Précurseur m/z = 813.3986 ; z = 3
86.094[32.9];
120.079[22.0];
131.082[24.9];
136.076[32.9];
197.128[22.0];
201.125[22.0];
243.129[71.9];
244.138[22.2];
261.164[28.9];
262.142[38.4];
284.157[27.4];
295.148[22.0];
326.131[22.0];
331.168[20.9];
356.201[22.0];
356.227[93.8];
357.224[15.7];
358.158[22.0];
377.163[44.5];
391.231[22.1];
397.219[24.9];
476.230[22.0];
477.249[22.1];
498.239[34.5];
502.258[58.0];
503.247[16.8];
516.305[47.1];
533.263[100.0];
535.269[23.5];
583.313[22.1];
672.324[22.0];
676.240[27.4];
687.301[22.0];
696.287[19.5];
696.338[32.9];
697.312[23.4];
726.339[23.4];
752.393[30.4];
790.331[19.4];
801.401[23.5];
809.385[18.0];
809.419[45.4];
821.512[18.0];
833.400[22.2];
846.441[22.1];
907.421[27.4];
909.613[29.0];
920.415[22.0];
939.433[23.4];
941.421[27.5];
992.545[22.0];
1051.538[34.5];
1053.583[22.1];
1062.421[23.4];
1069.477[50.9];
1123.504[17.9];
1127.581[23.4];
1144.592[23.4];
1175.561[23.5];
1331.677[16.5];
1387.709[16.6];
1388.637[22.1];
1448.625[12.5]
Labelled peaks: 86.094 = L/I immonium | 136.076 = Y immonium | 262.142 = y_2 | 356.227 = b_3 | 377.163 = y_3 | 476.230 = y_4 | 533.263 = y_5 | 696.338 = y_6 | 809.419 = y_7 | 907.421 = y_16(2+) | 1051.538 = y_9 | 1127.581 = b_11
Top candidate: LELLVGSPASC[+57.0215]MELELYGVDDK
Chance of being right: 0.90
Lower-ranked matches: none close
Calculated mass: 2437.1757 Da
Explained intensity: 29%
Backbone bonds with an ion: 10 of 21
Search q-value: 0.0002
Observed mass: 2437.174 Da

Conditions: Derived from Homo sapiens. Sample conditions: material: induced pluripotent stem cells; strain: 32R1-P32. The protease here was trypsin. MS instrument: TripleTOF 5600.